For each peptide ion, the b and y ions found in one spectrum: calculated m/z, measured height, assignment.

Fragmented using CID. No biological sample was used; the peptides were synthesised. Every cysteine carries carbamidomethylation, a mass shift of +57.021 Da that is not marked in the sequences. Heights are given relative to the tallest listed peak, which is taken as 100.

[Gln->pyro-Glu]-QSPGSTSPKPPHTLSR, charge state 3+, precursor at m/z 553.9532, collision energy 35
296.124 6 b3
307.174 18 y5(2+)
353.146 24 b4
375.235 6 y3
404.227 82 y7(2+)
440.178 18 b5
468.275 18 y8(2+)
476.283 100 y4
516.801 76 y9(2+)
560.317 29 y10(2+)
592.788 24 b12(2+)
610.841 94 y11(2+)
613.342 12 y5
628.257 29 b7
643.312 6 b13(2+)
654.357 41 y12(2+)
682.868 65 y13(2+)
710.394 24 y6
731.394 12 y14(2+)
807.447 71 y7

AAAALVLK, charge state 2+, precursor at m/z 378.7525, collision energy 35
143.081 26 b2
147.113 5 y1
214.119 6 b3
260.197 15 y2
285.156 4 b4
307.715 5 y6(2+)
343.234 5 y7(2+)
359.265 13 y3
398.240 3 b5
472.349 8 y4
497.308 3 b6
543.386 16 y5
610.392 4 b7
614.424 100 y6
685.461 4 y7

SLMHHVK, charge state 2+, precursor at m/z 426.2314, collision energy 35
147.113 14 y1
201.123 28 b2
246.181 15 y2
260.653 3 y4(2+)
326.173 65 y5(2+)
332.164 3 b3
353.179 3 b6(2+)
383.240 42 y3
469.223 12 b4
520.299 50 y4
606.282 21 b5
651.340 100 y5
705.350 47 b6

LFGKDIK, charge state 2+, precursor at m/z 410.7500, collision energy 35
147.113 4 y1
260.197 85 y2
261.160 14 b2
318.181 1 b3
337.697 1 b6(2+)
354.208 5 y6(2+)
375.224 4 y3
446.276 6 b4
560.340 25 y5
561.303 100 b5
674.387 2 b6
707.409 3 y6

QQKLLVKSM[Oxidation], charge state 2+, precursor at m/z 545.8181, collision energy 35
381.180 100 y3
463.295 50 b8(2+)
480.249 100 y4
481.789 100 y8(2+)
593.333 100 y5
706.417 100 y6
925.583 50 b8

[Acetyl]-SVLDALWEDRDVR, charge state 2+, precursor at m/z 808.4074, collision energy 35
274.187 63 y2
342.202 4 b3
389.214 6 y3
457.229 7 b4
528.266 16 b5
545.315 19 y4
580.296 31 y9(2+)
637.810 2 y10(2+)
641.350 6 b6
660.342 4 y5
789.385 1 y6
827.430 3 b7
975.464 1 y7
1071.499 3 b9
1227.600 2 b10
1342.627 100 b11
1441.696 5 b12

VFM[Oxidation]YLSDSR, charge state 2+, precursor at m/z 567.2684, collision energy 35
247.144 16 b2
262.151 31 y2
377.178 21 y3
394.180 35 b3
444.200 43 y7(2+)
464.210 71 y4
517.734 33 y8(2+)
557.243 18 b4
577.294 35 y5
670.327 49 b5
740.357 100 y6
757.359 12 b6
872.386 15 b7
887.393 74 y7
959.418 1 b8
1034.461 2 y8

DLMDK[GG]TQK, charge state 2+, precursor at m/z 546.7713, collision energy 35
229.118 32 b2
275.171 5 y2
359.165 2 b5(2+)
360.159 10 b3
367.196 1 y5(2+)
376.219 18 y3
432.716 100 y6(2+)
473.719 4 b7(2+)
475.186 11 b4
489.258 88 y7(2+)
618.357 24 y4
717.324 12 b5
733.384 81 y5
818.371 5 b6
864.424 66 y6
946.430 22 b7

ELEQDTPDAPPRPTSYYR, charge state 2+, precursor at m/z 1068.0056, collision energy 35
568.796 5 y9(2+)
588.278 1 y4
604.315 89 y10(2+)
615.262 1 b5
661.828 4 y11(2+)
689.325 1 y5
710.354 5 y12(2+)
716.310 9 b6
760.878 100 y13(2+)
774.370 1 b14(2+)
786.378 9 y6
813.362 1 b7
818.392 2 y14(2+)
882.421 9 y15(2+)
899.418 2 b16(2+)
928.389 7 b8
942.479 2 y7
980.950 4 b17(2+)
999.427 3 b9
1003.484 9 y17(2+)
1039.532 3 y8
1136.585 6 y9
1207.622 38 y10
1349.633 2 b12

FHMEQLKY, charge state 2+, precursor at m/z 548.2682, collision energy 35
182.081 15 y1
285.135 77 b2
310.176 20 y2
393.684 3 b6(2+)
416.175 18 b3
423.260 6 y3
457.731 26 b7(2+)
474.734 46 y7(2+)
673.276 16 b5
680.361 16 y5
786.360 100 b6
811.402 94 y6
914.455 24 b7

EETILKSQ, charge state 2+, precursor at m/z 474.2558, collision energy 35
147.076 2 y1
234.108 27 y2
259.092 9 b2
345.213 12 y6(2+)
357.705 2 b6(2+)
360.140 4 b3
362.203 100 y3
401.221 3 b7(2+)
409.735 11 y7(2+)
586.308 4 b5
588.372 11 y5
689.419 21 y6
714.403 4 b6
801.435 1 b7

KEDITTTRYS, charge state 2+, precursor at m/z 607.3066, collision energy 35
258.145 12 b2
269.113 2 y2
294.155 1 b5(2+)
373.172 21 b3
395.203 1 b7(2+)
421.224 2 y7(2+)
425.214 6 y3
473.254 22 b8(2+)
478.738 2 y8(2+)
486.256 17 b4
526.262 15 y4
543.259 6 y9(2+)
554.785 71 b9(2+)
587.304 8 b5
627.310 36 y5
688.351 6 b6
728.357 100 y6
789.399 3 b7
841.441 61 y7
945.500 4 b8
956.468 72 y8
1085.511 80 y9

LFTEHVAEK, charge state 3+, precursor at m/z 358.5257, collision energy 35
147.113 1 y1
261.160 13 b2
292.164 2 y5(2+)
314.658 1 b5(2+)
347.193 5 y3
407.209 100 y7(2+)
446.261 2 y4
464.232 3 b8(2+)
480.743 33 y8(2+)
583.320 2 y5

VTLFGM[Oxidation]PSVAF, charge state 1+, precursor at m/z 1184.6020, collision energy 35
520.277 39 y5
665.333 28 b6
667.312 5 y6
724.333 7 y7
762.385 2 b7
849.417 15 b8
871.402 15 y8
948.486 100 b9
984.486 29 y9
1019.523 81 b10
1085.534 2 y10